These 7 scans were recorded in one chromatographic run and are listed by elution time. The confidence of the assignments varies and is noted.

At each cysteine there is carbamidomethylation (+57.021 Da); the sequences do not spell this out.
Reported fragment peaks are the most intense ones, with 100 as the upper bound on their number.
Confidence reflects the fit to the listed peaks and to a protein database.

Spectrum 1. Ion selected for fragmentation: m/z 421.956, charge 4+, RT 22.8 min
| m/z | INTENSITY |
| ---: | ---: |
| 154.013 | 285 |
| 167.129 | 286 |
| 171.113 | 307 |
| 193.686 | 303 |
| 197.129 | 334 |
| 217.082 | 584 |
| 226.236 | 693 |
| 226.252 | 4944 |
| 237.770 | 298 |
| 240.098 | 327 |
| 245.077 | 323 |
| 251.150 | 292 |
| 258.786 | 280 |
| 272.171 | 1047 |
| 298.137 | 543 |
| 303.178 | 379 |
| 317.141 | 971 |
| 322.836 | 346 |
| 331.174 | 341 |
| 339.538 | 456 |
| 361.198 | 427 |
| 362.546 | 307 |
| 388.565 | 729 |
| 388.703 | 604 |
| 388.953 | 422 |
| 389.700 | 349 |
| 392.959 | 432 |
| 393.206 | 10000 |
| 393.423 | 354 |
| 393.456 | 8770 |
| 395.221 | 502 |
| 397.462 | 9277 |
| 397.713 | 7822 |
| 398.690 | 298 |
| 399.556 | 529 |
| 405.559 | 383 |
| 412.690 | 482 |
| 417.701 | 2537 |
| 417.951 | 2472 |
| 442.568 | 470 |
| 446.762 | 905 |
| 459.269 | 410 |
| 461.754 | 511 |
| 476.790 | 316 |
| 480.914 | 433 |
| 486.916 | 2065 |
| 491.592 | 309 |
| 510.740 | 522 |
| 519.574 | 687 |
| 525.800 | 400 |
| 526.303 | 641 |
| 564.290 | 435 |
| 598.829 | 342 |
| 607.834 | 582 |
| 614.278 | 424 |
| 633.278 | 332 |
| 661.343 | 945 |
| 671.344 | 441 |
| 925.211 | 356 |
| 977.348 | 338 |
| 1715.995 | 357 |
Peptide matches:
  KDEES(ph)VKKPGGFQR | 70%
Fragment assignments:
ion	m/z
y2	303.18
y5	564.29
y6	661.34
y6(2+)	331.17
y7(2+)	395.22
y8(2+)	459.27
y9(3+)	339.54
y13(3+)	519.57
y11-98(2+)	607.83
precursor-98(4+)	397.46
precursor-17(4+)	417.70
precursor-98(4+) isotope	397.71
precursor-17(4+) isotope	417.95

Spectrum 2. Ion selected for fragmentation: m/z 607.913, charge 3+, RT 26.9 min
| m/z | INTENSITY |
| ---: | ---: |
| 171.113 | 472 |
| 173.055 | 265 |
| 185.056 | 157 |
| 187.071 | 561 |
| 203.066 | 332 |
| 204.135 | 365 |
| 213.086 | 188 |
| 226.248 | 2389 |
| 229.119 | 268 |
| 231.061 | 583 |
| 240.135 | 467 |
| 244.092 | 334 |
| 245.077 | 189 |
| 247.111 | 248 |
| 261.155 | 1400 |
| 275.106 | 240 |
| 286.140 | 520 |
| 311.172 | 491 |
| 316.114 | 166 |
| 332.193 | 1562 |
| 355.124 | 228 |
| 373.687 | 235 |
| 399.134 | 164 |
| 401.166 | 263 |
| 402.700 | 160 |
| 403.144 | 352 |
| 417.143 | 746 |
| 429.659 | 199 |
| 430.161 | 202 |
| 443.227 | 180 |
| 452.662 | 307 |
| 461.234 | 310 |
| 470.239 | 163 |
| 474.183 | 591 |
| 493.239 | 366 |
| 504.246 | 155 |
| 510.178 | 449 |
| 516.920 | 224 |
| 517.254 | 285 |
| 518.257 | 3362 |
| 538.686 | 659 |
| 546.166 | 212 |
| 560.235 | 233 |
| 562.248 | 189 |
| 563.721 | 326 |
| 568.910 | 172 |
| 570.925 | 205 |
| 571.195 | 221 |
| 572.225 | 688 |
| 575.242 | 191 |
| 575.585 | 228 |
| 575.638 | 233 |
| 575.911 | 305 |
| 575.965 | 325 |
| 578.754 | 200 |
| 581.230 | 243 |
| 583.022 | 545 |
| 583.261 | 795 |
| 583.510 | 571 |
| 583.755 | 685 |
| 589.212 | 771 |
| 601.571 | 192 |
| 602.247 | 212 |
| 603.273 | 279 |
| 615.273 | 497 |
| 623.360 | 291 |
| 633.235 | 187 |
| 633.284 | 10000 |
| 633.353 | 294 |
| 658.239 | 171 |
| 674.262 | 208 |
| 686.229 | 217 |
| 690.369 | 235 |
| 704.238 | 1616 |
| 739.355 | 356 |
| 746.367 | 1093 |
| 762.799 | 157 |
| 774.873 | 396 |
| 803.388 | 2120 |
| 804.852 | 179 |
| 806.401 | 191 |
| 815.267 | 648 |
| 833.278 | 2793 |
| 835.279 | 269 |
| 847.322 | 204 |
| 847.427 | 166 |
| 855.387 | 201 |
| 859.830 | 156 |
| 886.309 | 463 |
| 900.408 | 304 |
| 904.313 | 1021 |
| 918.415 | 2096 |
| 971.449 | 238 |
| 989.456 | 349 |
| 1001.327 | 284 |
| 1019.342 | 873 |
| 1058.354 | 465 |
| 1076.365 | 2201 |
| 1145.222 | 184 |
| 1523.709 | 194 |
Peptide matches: no confident match

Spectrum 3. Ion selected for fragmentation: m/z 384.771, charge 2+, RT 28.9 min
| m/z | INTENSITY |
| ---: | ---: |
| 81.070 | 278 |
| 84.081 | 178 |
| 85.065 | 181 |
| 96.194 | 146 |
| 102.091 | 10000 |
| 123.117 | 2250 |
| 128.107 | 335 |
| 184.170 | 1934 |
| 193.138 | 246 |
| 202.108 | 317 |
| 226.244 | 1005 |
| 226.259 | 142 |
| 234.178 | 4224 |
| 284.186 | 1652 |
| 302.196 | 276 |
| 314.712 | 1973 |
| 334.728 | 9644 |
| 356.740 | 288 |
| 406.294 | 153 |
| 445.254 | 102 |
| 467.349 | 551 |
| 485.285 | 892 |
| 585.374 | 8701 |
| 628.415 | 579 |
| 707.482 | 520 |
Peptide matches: unidentified

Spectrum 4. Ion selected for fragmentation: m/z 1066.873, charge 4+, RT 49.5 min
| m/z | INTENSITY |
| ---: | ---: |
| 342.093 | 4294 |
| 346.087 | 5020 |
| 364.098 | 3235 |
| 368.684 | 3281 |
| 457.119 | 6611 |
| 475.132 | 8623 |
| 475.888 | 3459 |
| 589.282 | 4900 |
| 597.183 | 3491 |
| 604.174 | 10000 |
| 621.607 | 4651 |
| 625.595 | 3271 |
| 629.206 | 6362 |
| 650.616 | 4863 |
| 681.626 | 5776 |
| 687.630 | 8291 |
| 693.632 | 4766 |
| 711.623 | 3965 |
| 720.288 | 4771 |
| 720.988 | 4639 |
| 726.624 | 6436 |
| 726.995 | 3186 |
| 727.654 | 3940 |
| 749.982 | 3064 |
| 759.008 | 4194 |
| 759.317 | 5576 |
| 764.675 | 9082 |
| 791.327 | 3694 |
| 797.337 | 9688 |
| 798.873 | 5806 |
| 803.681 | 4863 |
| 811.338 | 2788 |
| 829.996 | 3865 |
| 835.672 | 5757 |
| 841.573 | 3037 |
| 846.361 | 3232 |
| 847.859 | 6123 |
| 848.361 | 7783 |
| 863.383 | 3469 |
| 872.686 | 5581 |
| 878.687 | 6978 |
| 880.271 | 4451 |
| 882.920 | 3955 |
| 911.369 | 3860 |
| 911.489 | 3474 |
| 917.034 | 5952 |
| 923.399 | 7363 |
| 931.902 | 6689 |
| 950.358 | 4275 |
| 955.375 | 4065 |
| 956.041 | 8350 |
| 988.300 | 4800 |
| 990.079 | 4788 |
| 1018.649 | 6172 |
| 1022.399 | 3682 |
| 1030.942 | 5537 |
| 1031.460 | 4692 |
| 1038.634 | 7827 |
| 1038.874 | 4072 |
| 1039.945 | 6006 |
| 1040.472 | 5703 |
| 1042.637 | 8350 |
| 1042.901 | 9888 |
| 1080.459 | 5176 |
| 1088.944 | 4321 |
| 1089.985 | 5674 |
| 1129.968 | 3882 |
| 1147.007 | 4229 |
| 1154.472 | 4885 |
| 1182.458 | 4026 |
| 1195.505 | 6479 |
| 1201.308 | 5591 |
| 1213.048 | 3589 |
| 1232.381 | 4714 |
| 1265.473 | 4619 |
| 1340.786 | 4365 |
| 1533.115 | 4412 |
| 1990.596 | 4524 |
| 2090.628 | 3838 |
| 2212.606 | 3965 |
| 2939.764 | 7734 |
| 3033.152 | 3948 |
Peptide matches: no reliable match

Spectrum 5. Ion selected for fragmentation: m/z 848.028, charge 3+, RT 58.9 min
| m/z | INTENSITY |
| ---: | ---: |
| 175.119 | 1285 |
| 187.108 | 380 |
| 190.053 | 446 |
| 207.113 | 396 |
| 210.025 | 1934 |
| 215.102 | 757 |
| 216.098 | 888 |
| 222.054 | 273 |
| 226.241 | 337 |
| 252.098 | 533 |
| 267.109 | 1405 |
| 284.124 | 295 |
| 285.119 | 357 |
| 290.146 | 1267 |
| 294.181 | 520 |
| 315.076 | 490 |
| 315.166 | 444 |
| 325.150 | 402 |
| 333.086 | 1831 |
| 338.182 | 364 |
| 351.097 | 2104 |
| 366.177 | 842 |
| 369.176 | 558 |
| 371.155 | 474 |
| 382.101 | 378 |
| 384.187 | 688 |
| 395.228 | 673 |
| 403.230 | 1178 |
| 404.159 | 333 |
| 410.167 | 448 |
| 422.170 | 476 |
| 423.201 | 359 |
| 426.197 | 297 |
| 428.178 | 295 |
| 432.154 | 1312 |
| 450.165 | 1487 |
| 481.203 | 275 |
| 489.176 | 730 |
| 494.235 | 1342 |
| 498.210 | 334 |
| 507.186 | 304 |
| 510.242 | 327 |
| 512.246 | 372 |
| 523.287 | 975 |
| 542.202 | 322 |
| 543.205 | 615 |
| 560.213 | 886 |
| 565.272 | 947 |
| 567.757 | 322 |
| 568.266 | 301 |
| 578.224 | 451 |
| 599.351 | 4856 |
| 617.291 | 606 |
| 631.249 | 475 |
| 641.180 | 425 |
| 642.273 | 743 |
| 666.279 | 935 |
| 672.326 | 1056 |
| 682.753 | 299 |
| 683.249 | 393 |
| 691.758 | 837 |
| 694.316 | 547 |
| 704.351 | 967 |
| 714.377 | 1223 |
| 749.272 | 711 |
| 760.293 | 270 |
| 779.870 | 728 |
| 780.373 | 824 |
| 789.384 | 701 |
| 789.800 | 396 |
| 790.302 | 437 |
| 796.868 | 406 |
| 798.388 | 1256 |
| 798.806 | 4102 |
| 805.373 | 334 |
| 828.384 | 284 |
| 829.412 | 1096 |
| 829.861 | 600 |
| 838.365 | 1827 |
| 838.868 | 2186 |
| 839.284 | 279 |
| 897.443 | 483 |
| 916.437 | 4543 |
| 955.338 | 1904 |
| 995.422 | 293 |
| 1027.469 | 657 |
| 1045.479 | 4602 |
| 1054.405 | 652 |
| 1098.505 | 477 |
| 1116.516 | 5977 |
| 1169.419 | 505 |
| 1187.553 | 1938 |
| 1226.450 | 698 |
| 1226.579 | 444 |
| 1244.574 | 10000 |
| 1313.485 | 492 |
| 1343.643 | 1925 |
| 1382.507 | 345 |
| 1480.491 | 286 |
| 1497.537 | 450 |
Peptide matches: not identified

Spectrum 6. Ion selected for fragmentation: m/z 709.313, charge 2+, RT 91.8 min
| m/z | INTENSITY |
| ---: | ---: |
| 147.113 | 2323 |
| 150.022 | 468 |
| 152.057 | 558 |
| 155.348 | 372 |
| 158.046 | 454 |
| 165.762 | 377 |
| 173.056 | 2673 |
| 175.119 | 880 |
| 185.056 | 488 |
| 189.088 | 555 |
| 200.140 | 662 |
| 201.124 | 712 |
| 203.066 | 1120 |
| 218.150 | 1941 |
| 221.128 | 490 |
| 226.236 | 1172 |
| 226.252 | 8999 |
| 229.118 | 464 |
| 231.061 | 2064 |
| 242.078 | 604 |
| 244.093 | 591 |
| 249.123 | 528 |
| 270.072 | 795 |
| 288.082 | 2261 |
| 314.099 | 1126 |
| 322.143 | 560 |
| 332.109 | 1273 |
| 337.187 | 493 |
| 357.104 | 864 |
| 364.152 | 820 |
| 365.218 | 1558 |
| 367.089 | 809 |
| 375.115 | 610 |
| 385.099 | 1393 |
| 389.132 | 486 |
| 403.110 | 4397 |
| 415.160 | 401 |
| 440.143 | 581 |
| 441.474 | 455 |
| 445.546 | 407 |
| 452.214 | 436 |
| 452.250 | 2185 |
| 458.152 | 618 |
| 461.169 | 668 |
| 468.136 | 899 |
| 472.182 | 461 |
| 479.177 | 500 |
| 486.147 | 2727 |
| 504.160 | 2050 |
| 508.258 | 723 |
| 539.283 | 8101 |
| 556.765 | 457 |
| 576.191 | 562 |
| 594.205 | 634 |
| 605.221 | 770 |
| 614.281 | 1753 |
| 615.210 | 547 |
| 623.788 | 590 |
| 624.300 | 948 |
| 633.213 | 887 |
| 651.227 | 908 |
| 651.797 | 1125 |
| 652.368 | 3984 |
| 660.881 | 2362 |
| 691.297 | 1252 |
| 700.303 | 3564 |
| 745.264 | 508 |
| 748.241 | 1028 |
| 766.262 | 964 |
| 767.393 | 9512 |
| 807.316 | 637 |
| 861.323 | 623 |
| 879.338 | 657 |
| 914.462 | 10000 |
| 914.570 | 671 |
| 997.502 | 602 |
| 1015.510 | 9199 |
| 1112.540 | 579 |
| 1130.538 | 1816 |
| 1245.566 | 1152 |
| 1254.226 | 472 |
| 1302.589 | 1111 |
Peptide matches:
  GDDDEVGATPENAK | 35%
Fragment assignments:
ion	m/z
y1	147.11
y2	218.15
y10	1015.51
y10(2+)	508.26
y11	1130.54
y12	1245.57
b2	173.06
b3	288.08
b4	403.11
y2-18	200.14
y2-17	201.12
y10-18	997.50
y11-18(2+)	556.77
y12-18(2+)	614.28
b3-18	270.07
b4-18	385.10
a4	375.12
precursor-18(2+)	700.30

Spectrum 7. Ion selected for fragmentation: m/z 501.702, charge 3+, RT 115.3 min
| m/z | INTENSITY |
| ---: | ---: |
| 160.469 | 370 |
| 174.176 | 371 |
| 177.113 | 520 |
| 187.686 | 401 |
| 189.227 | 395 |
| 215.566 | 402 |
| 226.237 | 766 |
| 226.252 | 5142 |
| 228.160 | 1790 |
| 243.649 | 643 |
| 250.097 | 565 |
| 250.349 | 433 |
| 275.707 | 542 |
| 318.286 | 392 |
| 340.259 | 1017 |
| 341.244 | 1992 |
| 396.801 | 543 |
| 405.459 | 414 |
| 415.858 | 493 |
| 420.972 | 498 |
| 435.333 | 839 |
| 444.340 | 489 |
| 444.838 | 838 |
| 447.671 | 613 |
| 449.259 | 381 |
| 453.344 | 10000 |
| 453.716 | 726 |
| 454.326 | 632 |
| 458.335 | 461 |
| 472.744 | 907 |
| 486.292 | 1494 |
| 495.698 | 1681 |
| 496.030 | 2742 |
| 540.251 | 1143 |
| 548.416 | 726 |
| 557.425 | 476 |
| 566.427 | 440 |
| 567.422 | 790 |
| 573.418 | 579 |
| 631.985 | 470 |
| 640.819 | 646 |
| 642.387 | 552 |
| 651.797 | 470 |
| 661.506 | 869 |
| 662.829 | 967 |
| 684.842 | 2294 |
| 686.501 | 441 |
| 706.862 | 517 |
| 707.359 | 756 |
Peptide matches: unidentified

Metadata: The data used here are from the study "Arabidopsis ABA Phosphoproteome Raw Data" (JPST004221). organism=Arabidopsis thaliana. Conditions of this sample: strain: Col-0; genotype: wild type; material: root; treatment: abscisic acid (ABA); dose: 50 µM; time: 0 min; extract: phosphopeptide enrichment (HAMMOC). Protease for the digest: trypsin. Which instrument and fragmentation? Q Exactive and HCD.